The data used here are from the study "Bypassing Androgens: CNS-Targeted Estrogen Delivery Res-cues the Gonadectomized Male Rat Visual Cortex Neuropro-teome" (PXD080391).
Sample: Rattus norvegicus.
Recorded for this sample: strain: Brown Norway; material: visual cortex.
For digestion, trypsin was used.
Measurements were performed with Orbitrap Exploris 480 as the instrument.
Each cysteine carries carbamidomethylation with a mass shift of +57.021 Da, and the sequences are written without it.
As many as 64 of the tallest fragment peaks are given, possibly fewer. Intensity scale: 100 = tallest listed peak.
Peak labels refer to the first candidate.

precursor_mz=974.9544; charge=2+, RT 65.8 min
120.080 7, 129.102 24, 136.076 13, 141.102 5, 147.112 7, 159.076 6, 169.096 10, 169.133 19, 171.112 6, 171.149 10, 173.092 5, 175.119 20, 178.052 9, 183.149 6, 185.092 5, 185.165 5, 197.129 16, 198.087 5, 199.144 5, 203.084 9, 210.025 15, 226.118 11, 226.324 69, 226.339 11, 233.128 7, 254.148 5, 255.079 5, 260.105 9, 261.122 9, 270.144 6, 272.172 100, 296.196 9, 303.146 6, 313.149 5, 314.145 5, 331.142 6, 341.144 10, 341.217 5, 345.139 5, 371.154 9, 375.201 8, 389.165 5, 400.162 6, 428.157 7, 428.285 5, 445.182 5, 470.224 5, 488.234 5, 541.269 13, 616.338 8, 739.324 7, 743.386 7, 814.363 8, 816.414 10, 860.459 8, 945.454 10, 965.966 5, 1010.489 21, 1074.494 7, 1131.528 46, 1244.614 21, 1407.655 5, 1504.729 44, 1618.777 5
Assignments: 1131.53 [y11], 1504.73 [y14], 1244.61 [y12], 175.12 [y1], 136.08 [Imm-Y], 945.45 [y9], 816.41 [y8], 260.11 [b3], 203.08 [b2], 616.34 [y6], 375.20 [y3], 1074.49 [y10], 428.16 [b5-NH3], 331.14 [b4], 303.15 [a4], 1618.78 [y15], 445.18 [b5], 314.15 [int AGAN], 1407.66 [y13], 965.97 [parent-H2O(2+)]
ID: MAGANPYLGEEAEGLAAER
Probability: 99%
Elemental formula: C82H129N23O30S
Monoisotopic mass: 1947.8996 Da
Error: -2.8 ppm
Bonds covered: 13 of 18
Taxon: Rattus norvegicus
Order not shown by the fragments: M1-A2, A12-E13, G14-A16, A17-E18